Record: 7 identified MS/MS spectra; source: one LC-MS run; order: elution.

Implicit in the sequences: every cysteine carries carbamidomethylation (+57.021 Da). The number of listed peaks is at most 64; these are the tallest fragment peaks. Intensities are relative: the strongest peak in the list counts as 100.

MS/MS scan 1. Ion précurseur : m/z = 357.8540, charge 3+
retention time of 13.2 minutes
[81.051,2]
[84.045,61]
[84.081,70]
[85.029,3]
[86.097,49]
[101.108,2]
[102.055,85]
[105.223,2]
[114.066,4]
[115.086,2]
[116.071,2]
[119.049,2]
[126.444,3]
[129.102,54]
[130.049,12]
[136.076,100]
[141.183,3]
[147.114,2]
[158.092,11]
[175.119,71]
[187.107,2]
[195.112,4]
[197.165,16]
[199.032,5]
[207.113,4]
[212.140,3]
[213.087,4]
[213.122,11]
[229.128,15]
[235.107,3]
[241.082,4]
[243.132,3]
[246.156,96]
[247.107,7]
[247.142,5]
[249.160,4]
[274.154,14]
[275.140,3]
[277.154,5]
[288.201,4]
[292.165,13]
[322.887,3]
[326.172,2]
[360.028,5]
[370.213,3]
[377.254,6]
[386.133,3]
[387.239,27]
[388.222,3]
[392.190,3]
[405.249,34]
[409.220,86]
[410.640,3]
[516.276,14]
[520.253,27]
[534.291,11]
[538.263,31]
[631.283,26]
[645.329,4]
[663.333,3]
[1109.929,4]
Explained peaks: 84.045: immonium E-H2O; 84.081: immonium K-NH3; 86.097: immonium L/I; 101.108: a1+; 102.055: immonium E; 136.076: immonium Y; 158.092: y1-NH3+; 175.119: y1+; 207.113: internal YA-CO; 229.128: y2-NH3+; 235.107: internal YA; 243.132: internal LE; 246.156: y2+; 249.160: internal YL-CO; 274.154: b2-H2O+; 275.140: b2-NH3+; 277.154: internal YL; 292.165: b2+; 377.254: a3+; 387.239: b3-H2O+; 388.222: b3-NH3+; 392.190: y3-NH3+; 405.249: b3+; 409.220: y3+; 516.276: b4-H2O+; 520.253: y4-H2O+; 534.291: b4+; 538.263: y4+; 645.329: b5-H2O+; 663.333: b5+
Ranking:
1) KYLEEYAR, 99%

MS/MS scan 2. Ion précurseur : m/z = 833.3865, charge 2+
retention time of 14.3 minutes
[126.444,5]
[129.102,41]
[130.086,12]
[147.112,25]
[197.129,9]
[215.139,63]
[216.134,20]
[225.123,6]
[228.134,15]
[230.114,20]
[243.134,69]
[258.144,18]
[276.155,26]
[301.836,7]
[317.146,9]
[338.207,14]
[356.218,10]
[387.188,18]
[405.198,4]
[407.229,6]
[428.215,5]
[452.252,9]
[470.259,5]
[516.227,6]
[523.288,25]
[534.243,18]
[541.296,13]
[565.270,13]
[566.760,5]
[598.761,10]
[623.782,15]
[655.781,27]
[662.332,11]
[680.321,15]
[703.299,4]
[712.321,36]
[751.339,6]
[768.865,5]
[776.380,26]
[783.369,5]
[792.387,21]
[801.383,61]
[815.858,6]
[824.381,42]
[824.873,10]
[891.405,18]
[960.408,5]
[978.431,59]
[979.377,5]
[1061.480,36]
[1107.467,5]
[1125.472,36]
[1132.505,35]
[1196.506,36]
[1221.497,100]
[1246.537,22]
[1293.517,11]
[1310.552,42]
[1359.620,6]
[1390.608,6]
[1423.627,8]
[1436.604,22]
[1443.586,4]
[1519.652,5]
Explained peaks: 129.102: y1-H2O+; 130.086: y1-NH3+; 147.112: y1+; 215.139: a2+; 225.123: b2-H2O+; 228.134: internal LN; 243.134: b2+; 258.144: y2-H2O+; 276.155: y2+; 338.207: b3-H2O+; 356.218: b3+; 387.188: y3-H2O+; 405.198: y3+; 452.252: b4-H2O+; 470.259: b4+; 516.227: y4-H2O+; 523.288: b5-H2O+; 534.243: y4+; 541.296: b5+; 566.760: y10-CH4SO++; 598.761: y10++; 623.782: y11-CH4SO++; 655.781: y11++; 662.332: y5+; 680.321: y12-CH4SO++; 712.321: y12++; 768.865: y13++; 776.380: y6+; 801.383: precursor-CH4SO++; 824.381: precursor-H2O++; 824.873: precursor-NH3++; 891.405: y7+; 978.431: y8+; 1061.480: y9-CH4SO+; 1107.467: y9-H2O+; 1125.472: y9+; 1132.505: y10-CH4SO+; 1196.506: y10+; 1293.517: y11-NH3+; 1310.552: y11+; 1390.608: b12+; 1423.627: y12+; 1519.652: b13+
Ranking:
1) ELLNAM(ox)SDNKEEEK, 99%

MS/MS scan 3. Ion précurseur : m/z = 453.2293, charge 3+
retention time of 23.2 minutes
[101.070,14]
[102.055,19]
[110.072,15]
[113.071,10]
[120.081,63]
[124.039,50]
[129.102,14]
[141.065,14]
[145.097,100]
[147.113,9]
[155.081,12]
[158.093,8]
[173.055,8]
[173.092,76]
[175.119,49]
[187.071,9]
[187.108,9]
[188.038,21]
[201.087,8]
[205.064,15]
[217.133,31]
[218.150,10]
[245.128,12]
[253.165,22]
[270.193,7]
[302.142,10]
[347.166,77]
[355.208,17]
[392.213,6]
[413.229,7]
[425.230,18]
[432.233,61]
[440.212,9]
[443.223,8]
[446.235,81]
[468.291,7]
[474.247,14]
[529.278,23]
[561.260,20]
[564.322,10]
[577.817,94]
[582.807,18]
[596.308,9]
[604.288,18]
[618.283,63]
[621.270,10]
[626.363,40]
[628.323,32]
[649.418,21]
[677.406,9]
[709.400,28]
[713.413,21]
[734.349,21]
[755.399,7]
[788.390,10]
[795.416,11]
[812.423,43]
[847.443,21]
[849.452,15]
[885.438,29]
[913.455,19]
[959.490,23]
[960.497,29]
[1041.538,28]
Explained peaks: 102.055: immonium E; 110.072: immonium H; 120.081: immonium F; 129.102: y1-H2O+; 145.097: a2+; 147.113: y1+; 155.081: b2-H2O+; 173.092: b2+; 218.150: y2+; 355.208: y3+; 468.291: y4+; 626.363: y6+; 755.399: y7+; 812.423: y8+; 959.490: y9+
Ranking:
1) TAEPFGEGTLHAK, 99%
Apparently also in the isolation window: GM(ox)LRPGLGDVGDR (3+, m/z 453.57): 175.119: y1+; 205.064: b2+; 347.166: y3+; 446.235: y4+; 474.247: b4+; 561.260: y5+; 618.283: y6+; 628.323: b6+; 788.390: y8+; 885.438: y9+; 913.455: b9+; 1041.538: y10+

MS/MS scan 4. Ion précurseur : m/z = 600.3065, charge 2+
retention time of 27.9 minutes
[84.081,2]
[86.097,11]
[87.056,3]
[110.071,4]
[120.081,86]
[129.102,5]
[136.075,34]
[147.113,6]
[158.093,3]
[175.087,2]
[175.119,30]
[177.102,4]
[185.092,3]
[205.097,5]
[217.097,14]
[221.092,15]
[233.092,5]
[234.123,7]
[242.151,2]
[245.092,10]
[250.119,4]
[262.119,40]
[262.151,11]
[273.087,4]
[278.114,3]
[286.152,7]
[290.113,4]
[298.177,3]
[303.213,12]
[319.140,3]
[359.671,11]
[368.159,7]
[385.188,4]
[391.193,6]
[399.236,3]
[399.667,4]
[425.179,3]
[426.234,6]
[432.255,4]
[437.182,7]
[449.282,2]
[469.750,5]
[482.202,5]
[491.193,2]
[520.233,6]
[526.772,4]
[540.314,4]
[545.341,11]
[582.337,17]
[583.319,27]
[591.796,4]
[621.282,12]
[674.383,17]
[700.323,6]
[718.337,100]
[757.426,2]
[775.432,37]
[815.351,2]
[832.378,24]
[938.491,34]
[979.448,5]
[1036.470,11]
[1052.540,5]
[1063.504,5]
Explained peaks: 84.081: immonium K-NH3; 86.097: immonium L/I; 87.056: immonium N; 120.081: immonium F; 136.075: immonium Y; 158.093: y1-NH3+; 175.119: y1+; 234.123: a2+; 245.092: b2-NH3+; 250.119: internal NY-CO; 262.119: b2+; 278.114: internal NY; 303.213: y2+; 425.179: b3+; 432.255: y3+; 469.750: y7++; 526.772: y8++; 545.341: y4+; 591.796: precursor-NH3++; 674.383: y5+; 757.426: y6-H2O+; 775.432: y6+; 938.491: y7+; 1052.540: y8+
Ranking:
1) FNYTELEKR, 99%
Apparently also in the isolation window: YGFNPTEESR (2+, m/z 600.27): 221.092: b2+; 262.151: y2+; 368.159: b3+; 391.193: y3+; 482.202: b4+; 520.233: y4+; 621.282: y5+; 718.337: y6+; 832.378: y7+; 979.448: y8+; 1036.470: y9+

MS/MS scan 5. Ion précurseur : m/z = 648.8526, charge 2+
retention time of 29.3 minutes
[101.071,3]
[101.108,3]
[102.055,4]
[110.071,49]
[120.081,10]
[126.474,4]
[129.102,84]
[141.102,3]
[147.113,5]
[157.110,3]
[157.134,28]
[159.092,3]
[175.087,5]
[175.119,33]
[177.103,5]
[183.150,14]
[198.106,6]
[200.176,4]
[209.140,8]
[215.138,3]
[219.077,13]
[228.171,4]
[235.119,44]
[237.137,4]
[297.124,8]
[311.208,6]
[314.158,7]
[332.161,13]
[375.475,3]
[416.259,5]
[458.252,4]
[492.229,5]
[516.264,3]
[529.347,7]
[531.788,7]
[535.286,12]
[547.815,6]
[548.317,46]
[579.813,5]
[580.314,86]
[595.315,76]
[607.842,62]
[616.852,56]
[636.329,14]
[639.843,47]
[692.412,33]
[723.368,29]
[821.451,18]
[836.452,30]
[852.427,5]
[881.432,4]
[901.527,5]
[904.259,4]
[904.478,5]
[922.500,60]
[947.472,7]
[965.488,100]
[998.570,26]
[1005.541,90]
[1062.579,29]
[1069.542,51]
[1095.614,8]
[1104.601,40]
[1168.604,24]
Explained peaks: 101.071: immonium Q; 101.108: a1+; 102.055: immonium E; 157.110: y1-H2O+; 175.119: y1+; 200.176: a2+; 228.171: b2+; 311.208: b3-CH4SO+; 416.259: y3+; 529.347: y4+; 616.852: precursor-CH4SO++; 639.843: precursor-H2O++; 692.412: y5+; 821.451: y6+; 922.500: y7+; 1005.541: y8-CH4SO+; 1069.542: y8+; 1104.601: y9-CH4SO+; 1168.604: y9+
Ranking:
1) KVM(ox)TEYLQLR, 99%

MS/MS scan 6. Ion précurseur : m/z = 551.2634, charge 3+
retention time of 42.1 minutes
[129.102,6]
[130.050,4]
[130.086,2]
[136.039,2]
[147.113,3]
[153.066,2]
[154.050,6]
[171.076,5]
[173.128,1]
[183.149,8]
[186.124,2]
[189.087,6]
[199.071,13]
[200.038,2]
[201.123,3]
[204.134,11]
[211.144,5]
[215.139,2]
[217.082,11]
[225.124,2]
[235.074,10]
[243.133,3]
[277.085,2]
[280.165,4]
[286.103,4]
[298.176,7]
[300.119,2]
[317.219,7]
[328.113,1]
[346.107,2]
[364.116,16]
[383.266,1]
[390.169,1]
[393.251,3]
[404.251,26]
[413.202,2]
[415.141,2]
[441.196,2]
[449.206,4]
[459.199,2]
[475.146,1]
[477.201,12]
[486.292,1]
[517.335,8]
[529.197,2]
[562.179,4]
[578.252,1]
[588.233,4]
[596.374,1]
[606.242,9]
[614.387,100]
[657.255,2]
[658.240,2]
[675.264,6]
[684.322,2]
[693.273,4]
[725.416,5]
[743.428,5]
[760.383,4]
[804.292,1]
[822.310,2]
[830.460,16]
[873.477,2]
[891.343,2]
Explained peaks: 129.102: y1-H2O+; 130.086: y1-NH3+; 147.113: y1+; 171.076: b2-CH4SO+; 173.128: internal IS-CO; 183.149: internal PI-CO; 186.124: y2-H2O+; 189.087: internal ES-CO; 199.071: internal ES-H2O; 201.123: internal IS; 204.134: y2+; 211.144: internal PI; 215.139: internal EL-CO; 217.082: internal ES; 225.124: internal EL-H2O; 235.074: b2+; 243.133: internal EL; 277.085: internal M(ox)E; 280.165: internal PIS-H2O; 298.176: internal PIS; 300.119: b3-CH4SO+; 317.219: y3+; 346.107: b3-H2O+; 364.116: b3+; 390.169: internal M(ox)EL; 404.251: y4+; 413.202: b4-CH4SO+; 449.206: a4+; 477.201: b4+; 517.335: y5+; 578.252: a5+; 588.233: b5-H2O+; 596.374: y6-H2O+; 606.242: b5+; 614.387: y6+; 675.264: b6-H2O+; 693.273: b6+; 725.416: y7-H2O+; 743.428: y7+; 822.310: b7+; 830.460: y8+; 891.343: b8-H2O+
Ranking:
1) SM(ox)ELESESEPISLGK, 99%

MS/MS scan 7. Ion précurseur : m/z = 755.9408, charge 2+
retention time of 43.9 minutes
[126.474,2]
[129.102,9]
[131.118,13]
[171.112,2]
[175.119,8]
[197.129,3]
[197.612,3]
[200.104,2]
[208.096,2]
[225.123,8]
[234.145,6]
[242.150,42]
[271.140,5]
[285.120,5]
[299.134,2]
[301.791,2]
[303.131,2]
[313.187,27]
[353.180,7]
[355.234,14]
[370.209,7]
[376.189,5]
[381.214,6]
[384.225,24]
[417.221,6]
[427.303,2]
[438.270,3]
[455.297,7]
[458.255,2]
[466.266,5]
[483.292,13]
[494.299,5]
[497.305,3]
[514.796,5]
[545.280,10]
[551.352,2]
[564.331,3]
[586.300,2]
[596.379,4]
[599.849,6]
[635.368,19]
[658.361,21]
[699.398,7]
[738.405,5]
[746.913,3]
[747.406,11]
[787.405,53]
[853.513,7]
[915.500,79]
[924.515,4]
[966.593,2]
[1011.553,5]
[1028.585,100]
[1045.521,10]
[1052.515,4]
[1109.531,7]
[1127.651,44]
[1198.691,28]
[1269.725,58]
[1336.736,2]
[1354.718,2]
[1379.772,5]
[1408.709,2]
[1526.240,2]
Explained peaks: 171.112: internal AV; 175.119: y1+; 200.104: internal QA; 225.123: b2-NH3+; 242.150: b2+; 271.140: internal QAA; 313.187: b3+; 355.234: internal AAVL; 370.209: internal QAAV; 384.225: b4+; 417.221: y4+; 455.297: a5+; 458.255: y8++; 466.266: b5-NH3+; 483.292: b5+; 514.796: y9++; 545.280: y5+; 564.331: y10++; 596.379: b6+; 599.849: y11++; 635.368: y12++; 658.361: y6+; 699.398: y13++; 787.405: y7+; 853.513: b8+; 915.500: y8+; 966.593: b9+; 1011.553: y9-NH3+; 1028.585: y9+; 1127.651: y10+; 1198.691: y11+; 1269.725: y12+; 1379.772: y13-H2O+
Ranking:
1) LQAAVLKELQNAGR, 99%

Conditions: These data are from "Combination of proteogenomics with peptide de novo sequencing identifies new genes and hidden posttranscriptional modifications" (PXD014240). Derived from Sordaria macrospora. Recorded for this sample: strain: R19027 (wild type); genotype: wild type; genome: PRJNA391581; material: mycelium; time: 7 days; medium: BMM liquid medium; method: trypsin digestion, pH 8. Proteolysis: trypsin.